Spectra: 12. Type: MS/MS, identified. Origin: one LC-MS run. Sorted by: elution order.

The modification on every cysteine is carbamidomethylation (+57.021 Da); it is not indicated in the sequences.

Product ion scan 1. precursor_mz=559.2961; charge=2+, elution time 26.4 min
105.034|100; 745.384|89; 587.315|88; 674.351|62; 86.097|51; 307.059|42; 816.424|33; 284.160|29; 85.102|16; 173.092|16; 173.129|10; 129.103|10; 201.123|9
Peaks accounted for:
m/z 587.315: y6
m/z 674.351: y7 +S
m/z 745.384: y8 +A
m/z 816.424: y9 +A
m/z 201.123: b2 +LS
m/z 129.103: y1-H2O
m/z 284.160: b3-H2O
m/z 173.129: a2
m/z 173.092: internal TA
m/z 86.097: immonium L/I
Best candidate: LSTAASPASNAK
Confidence: 0.90
Close rivals: n/a
Mods: none
Error: +0.1 ppm

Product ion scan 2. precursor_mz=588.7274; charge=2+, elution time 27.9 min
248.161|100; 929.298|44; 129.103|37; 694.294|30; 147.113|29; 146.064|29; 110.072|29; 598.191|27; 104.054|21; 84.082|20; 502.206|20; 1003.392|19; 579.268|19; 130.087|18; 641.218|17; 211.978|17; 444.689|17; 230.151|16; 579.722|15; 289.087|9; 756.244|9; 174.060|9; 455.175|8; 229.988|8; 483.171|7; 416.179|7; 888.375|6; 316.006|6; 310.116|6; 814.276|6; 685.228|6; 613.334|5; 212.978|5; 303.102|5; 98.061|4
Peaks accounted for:
m/z 147.113: y1 +K
m/z 248.161: y2 +T
m/z 579.268: y5 +SED
m/z 694.294: y6 +D
m/z 416.179: y7^2+ +H
m/z 888.375: y8 +G
m/z 444.689: y8^2+
m/z 1003.392: y9 +D
m/z 502.206: y9^2+
m/z 174.060: b1 +(+42.01)-M
m/z 289.087: b2 +D
m/z 483.171: b4 +GH
m/z 598.191: b5 +D
m/z 685.228: b6 +S
m/z 814.276: b7 +E
m/z 929.298: b8 +D
m/z 129.103: y1-H2O
m/z 130.087: y1-NH3
m/z 230.151: y2-H2O
m/z 146.064: a1
m/z 455.175: a4
m/z 579.722: parent-H2O^2+
m/z 310.116: internal DGH
m/z 84.082: immonium K-NH3
m/z 104.054: immonium M
m/z 110.072: immonium H
Best candidate: (+42.01)-MDGHDSEDTK
Confidence: 0.99
Close rivals: n/a
Mods: acetylation on the N-terminus
Error: +0.1 ppm

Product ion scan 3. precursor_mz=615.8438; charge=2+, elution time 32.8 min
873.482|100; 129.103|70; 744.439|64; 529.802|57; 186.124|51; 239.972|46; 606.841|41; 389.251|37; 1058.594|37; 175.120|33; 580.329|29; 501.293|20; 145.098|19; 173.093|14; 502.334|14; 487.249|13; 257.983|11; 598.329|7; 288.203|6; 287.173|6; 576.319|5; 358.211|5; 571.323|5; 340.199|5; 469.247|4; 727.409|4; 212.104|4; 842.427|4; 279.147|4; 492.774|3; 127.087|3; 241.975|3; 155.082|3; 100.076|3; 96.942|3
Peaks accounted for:
m/z 175.120: y1 +R
m/z 288.203: y2 +I
m/z 389.251: y3 +T
m/z 502.334: y4 +I
m/z 744.439: y6 +QN
m/z 873.482: y7 +E
m/z 501.293: y8^2+ +K
m/z 1058.594: y9 +G
m/z 529.802: y9^2+
m/z 580.329: y10^2+ +T
m/z 173.093: b2 +AT
m/z 358.211: b4 +GK
m/z 487.249: b5 +E
m/z 842.427: b8 +QNI
m/z 727.409: y6-NH3
m/z 492.774: y8-NH3^2+
m/z 571.323: y10-H2O^2+
m/z 155.082: b2-H2O
m/z 212.104: b3-H2O
m/z 340.199: b4-H2O
m/z 469.247: b5-H2O
m/z 145.098: a2
m/z 606.841: parent-H2O^2+
m/z 186.124: internal GK
m/z 287.173: internal TGK
Best candidate: ATGKEQNITIR
Confidence: 0.99
Close rivals: n/a
Mods: none
Error: +0.2 ppm

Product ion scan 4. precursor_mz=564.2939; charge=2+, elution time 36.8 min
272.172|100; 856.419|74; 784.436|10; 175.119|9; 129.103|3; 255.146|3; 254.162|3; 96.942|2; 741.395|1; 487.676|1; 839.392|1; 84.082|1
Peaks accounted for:
m/z 175.119: y1 +R
m/z 272.172: y2 +P
m/z 784.436: y6
m/z 856.419: b7
m/z 254.162: y2-H2O
m/z 255.146: y2-NH3
m/z 839.392: b7-NH3
Best candidate: (+42.01)-EATRNLEPR
Confidence: 0.85
Close rivals: GSPETLRDPR, probability 0.10
More than one peptide fits the precursor and some of the fragments.
Mods: acetylation on the N-terminus
Error: +0.1 ppm

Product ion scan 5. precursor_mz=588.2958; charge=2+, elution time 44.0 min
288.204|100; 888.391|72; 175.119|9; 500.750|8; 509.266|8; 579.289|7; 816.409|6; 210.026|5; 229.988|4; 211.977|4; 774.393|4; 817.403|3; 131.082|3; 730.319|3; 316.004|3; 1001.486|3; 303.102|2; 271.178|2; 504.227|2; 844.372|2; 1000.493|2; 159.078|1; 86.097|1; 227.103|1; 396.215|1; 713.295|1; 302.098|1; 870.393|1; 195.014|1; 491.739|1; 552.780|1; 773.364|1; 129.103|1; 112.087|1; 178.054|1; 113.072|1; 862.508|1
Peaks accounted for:
m/z 175.119: y1 +R
m/z 288.204: y2 +I
m/z 396.215: y6^2+
m/z 509.266: y8^2+ +PE
m/z 552.780: y9^2+ +S
m/z 159.078: b2 +AS
m/z 773.364: b7
m/z 888.391: b8 +D
m/z 271.178: y2-NH3
m/z 774.393: y6-NH3
m/z 1000.493: y8-NH3
m/z 500.750: y8-NH3^2+
m/z 131.082: a2
m/z 579.289: parent-H2O^2+
m/z 227.103: internal PE
m/z 504.227: internal TMRD
m/z 730.319: internal PETMRD
m/z 86.097: immonium L/I
m/z 112.087: immonium R-NH3
Best candidate: ASPETMRDIR
Confidence: 0.99
Close rivals: n/a
Mods: none
Error: +0.5 ppm

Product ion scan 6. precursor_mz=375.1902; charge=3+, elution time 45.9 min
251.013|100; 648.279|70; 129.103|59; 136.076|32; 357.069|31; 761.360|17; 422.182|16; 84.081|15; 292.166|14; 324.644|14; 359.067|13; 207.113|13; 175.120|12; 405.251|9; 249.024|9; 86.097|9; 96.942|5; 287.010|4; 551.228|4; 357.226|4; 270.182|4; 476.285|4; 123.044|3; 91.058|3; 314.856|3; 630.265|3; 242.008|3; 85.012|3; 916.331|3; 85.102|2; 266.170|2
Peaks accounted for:
m/z 175.120: y1 +R
m/z 422.182: y3 +CS
m/z 551.228: y4 +E
m/z 648.279: y5 +P
m/z 324.644: y5^2+
m/z 761.360: y6 +I
m/z 476.285: b4
m/z 630.265: y5-H2O
m/z 207.113: a2
m/z 405.251: internal YKI
m/z 84.081: immonium K-NH3
m/z 86.097: immonium L/I
m/z 136.076: immonium Y
Best candidate: AYKIPECSR
Confidence: 0.99
Close rivals: n/a
Mods: only the fixed ones
Error: -0.4 ppm

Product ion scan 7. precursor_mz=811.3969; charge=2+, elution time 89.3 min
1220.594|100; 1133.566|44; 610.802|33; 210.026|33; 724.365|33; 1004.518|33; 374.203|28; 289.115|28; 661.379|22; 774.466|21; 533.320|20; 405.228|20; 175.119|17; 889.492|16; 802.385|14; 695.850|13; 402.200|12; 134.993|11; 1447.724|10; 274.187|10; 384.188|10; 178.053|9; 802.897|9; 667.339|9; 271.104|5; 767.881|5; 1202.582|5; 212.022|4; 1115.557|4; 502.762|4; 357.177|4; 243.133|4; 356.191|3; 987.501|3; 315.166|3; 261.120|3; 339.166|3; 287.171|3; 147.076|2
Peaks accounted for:
m/z 175.119: y1 +R
m/z 274.187: y2 +V
m/z 405.228: y3 +M
m/z 533.320: y4 +K
m/z 661.379: y5 +Q
m/z 774.466: y6 +I
m/z 889.492: y7 +D
m/z 1004.518: y8 +D
m/z 502.762: y8^2+
m/z 1133.566: y9 +E
m/z 1220.594: y10 +S
m/z 610.802: y10^2+
m/z 667.339: y11^2+ +L
m/z 695.850: y12^2+ +G
m/z 1447.724: y13 +G
m/z 724.365: y13^2+
m/z 767.881: y14^2+ +S
m/z 289.115: b4
m/z 402.200: b5 +L
m/z 987.501: y8-NH3
m/z 1115.557: y9-H2O
m/z 1202.582: y10-H2O
m/z 271.104: b4-H2O
m/z 384.188: b5-H2O
m/z 147.076: a2
m/z 261.120: a4
m/z 374.203: a5
m/z 802.385: parent-H2O^2+
m/z 315.166: internal SGGL
m/z 357.177: internal DIQ
Best candidate: SSGGLSEDDIQKMVR
Confidence: 0.99
Close rivals: n/a
Mods: none
Error: +0.9 ppm

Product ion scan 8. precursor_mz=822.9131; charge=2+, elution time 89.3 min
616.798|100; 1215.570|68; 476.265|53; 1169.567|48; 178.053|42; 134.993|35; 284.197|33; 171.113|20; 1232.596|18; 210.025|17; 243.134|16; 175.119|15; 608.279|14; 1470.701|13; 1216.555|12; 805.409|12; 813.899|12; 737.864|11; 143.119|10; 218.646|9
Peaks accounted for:
m/z 175.119: y1 +R
m/z 476.265: y4 +MIG
m/z 1232.596: y11
m/z 616.798: y11^2+
m/z 737.864: y13^2+ +LE
m/z 171.113: b2 +AV
m/z 284.197: b3 +L
m/z 1169.567: b11
m/z 1470.701: b14 +MIG
m/z 1215.570: y11-NH3
m/z 143.119: a2
m/z 243.134: internal LE
Best candidate: AVLEPAMEGRDMIGR
Confidence: 0.90
Close rivals: n/a
Mods: none
Error: -0.4 ppm

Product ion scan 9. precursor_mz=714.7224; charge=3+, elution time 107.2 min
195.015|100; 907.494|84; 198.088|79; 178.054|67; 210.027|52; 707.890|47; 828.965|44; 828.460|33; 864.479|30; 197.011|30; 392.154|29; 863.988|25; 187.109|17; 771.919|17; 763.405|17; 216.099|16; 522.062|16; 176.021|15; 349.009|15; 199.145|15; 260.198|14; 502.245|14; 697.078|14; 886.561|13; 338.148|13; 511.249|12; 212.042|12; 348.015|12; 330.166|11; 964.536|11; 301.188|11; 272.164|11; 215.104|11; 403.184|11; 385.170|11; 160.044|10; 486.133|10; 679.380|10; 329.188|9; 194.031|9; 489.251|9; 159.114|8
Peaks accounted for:
m/z 260.198: y2 +LK
m/z 679.380: y12^2+
m/z 707.890: y13^2+ +G
m/z 771.919: y14^2+ +Q
m/z 828.460: y15^2+ +L
m/z 863.988: y16^2+ +A
m/z 907.494: y17^2+ +S
m/z 216.099: b3 +GSA
m/z 329.188: b4 +L
m/z 763.405: y14-NH3^2+
m/z 198.088: b3-H2O
m/z 301.188: a4
m/z 272.164: internal SAL
m/z 828.965: y15^2+ isotope
Best candidate: GSALSALQGTNDEIGRQAILK
Confidence: 0.90
Close rivals: n/a
Mods: none
Error: +0.6 ppm

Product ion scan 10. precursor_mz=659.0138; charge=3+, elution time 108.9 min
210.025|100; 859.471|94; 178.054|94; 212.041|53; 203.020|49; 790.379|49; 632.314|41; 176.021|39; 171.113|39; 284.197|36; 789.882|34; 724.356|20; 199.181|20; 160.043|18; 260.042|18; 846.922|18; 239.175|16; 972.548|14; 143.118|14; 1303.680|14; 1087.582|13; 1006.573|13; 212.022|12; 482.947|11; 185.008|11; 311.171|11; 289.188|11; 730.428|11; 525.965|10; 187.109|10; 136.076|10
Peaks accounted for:
m/z 289.188: y3 +AAK
m/z 859.471: y8
m/z 972.548: y9 +L
m/z 1087.582: y10 +D
m/z 724.356: y14^2+
m/z 789.882: y15^2+ +M
m/z 171.113: b2 +VA
m/z 284.197: b3 +I
m/z 143.118: a2
m/z 790.379: y15^2+ isotope
Best candidate: VAIIMGSDTDLPVMKDAAK
Confidence: 0.99
Close rivals: n/a
Mods: none
Error: +1.5 ppm

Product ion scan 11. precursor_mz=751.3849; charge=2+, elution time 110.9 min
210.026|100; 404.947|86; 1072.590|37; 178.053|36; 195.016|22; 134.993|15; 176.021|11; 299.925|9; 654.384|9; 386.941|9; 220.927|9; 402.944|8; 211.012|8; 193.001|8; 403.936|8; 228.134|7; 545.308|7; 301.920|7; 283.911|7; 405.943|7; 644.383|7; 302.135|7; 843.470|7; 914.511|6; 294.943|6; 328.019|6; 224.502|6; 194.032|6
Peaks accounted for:
m/z 545.308: y5
m/z 644.383: y6 +V
m/z 843.470: y8 +QA
m/z 914.511: y9 +A
m/z 1072.590: y11 +GT
m/z 302.135: b3 +SDV
Best candidate: SDVQGTAQAVADALR
Confidence: 0.90
Close rivals: n/a
Mods: none
Error: +1.3 ppm

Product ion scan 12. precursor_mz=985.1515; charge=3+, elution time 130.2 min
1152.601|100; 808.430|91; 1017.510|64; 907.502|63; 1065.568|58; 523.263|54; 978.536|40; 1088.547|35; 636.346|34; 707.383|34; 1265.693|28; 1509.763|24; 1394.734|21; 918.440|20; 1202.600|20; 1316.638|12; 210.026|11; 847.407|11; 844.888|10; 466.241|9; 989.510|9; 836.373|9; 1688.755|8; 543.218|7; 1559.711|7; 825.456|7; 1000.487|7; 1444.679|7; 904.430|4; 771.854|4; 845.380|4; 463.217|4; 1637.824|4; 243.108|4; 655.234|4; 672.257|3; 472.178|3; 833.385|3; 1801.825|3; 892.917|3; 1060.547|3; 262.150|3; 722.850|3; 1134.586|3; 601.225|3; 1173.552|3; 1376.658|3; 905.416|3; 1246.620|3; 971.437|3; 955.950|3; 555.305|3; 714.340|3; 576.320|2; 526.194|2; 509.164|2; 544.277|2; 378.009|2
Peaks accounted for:
m/z 262.150: y2 +SR
m/z 466.241: y4 +GF
m/z 523.263: y5 +G
m/z 636.346: y6 +L
m/z 707.383: y7 +A
m/z 808.430: y8 +T
m/z 907.502: y9 +V
m/z 978.536: y10 +A
m/z 1065.568: y11 +S
m/z 1152.601: y12 +S
m/z 1265.693: y13 +L
m/z 1394.734: y14 +E
m/z 1509.763: y15 +D
m/z 1637.824: y16 +Q
m/z 463.217: b4
m/z 847.407: b8
m/z 918.440: b9 +A
m/z 1017.510: b10 +V
m/z 1088.547: b11 +A
m/z 1202.600: b12 +N
m/z 1316.638: b13 +N
m/z 1444.679: b14 +Q
m/z 722.850: b14^2+
m/z 1559.711: b15 +D
m/z 1688.755: b16 +E
m/z 844.888: b16^2+
m/z 1801.825: b17 +L
m/z 1134.586: y12-H2O
m/z 1376.658: y27-NH3^2+
m/z 1000.487: b10-NH3
m/z 714.340: b14-NH3^2+
m/z 771.854: b15-NH3^2+
m/z 836.373: b16-NH3^2+
m/z 892.917: b17-NH3^2+
m/z 989.510: a10
m/z 1060.547: a11
m/z 243.108: internal NQ
m/z 472.178: internal NNQD
Best candidate: LAYDGRGNAVANNQDELSSAVTALGGFSR
Confidence: 0.99
Close rivals: n/a
Mods: none
Error: +0.0 ppm

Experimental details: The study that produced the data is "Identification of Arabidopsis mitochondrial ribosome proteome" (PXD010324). Taxonomy: Arabidopsis thaliana. Digestion protease: trypsin. The instrument was Q Exactive.